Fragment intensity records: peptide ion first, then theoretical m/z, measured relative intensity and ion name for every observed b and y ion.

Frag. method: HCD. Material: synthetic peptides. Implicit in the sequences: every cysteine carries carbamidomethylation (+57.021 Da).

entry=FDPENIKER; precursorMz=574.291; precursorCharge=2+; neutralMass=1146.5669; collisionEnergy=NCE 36
m/z	intensità	assegnazione
175.119	15	y1
263.103	10	b2
304.162	7	y2
330.195	5	y5²⁺
394.717	8	y6²⁺
432.257	20	y3
443.243	100	y7²⁺
489.198	1	b4
500.757	4	y8²⁺
545.341	16	y4
659.383	59	y5
716.325	1	b6
788.426	42	y6
885.479	70	y7
1000.506	3	y8

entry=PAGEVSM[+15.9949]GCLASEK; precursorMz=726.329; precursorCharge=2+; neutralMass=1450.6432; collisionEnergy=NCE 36
m/z	intensità	assegnazione
147.113	23	y1
169.097	72	b2
226.119	56	b3
276.155	11	y2
355.161	100	b4
363.187	46	y3
434.225	38	y4
454.230	19	b5
456.202	4	y8²⁺
499.718	1	y9²⁺
541.262	6	b6
547.309	21	y5
688.297	4	b7
707.339	11	y6
745.319	1	b8
764.361	46	y7
905.349	7	b9
911.396	12	y8
998.428	41	y9
1018.433	2	b10
1097.497	14	y10
1226.539	3	y11
1283.561	13	y12
1354.598	8	y13

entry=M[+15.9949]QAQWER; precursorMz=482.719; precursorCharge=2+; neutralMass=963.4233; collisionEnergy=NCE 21
m/z	intensità	assegnazione
175.119	16	y1
276.101	51	b2
304.162	20	y2
347.138	22	b3
475.197	15	b4
490.241	30	y3
618.299	46	y4
661.276	6	b5
689.337	100	y5
790.319	4	b6
817.395	11	y6

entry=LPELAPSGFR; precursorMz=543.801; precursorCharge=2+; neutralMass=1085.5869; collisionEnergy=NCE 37
m/z	intensità	assegnazione
175.119	8	y1
211.144	14	b2
282.150	6	y5²⁺
317.669	1	y6²⁺
340.187	47	b3
379.209	3	y3
453.271	3	b4
466.241	5	y4
487.259	10	y9²⁺
524.308	1	b5
563.294	100	y5
634.331	59	y6
747.415	70	y7
876.457	56	y8
973.510	15	y9

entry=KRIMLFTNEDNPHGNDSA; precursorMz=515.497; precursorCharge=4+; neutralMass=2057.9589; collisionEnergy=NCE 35
m/z	intensità	assegnazione
177.087	100	y2
265.168	10	b4²⁺
285.203	18	b2
321.710	39	b5²⁺
395.244	80	b6²⁺
398.287	13	b3
445.768	64	b7²⁺
502.789	76	b8²⁺
529.328	57	b4
551.944	15	b14³⁺
567.310	74	b9²⁺
589.958	26	b15³⁺
624.824	57	b10²⁺
628.300	32	b16³⁺
642.412	96	b5
681.845	20	b11²⁺
730.372	12	b12²⁺
789.480	95	b6
890.528	28	b7
941.947	22	b16²⁺
1004.571	12	b8

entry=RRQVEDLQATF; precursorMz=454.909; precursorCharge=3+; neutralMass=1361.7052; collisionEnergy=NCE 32
m/z	intensità	assegnazione
166.086	48	y1
267.134	10	y2
270.672	1	b4²⁺
335.193	6	b5²⁺
392.707	98	b6²⁺
449.249	35	b7²⁺
513.278	100	b8²⁺
548.797	34	b9²⁺
599.320	8	b10²⁺
784.406	3	b6
897.490	2	b7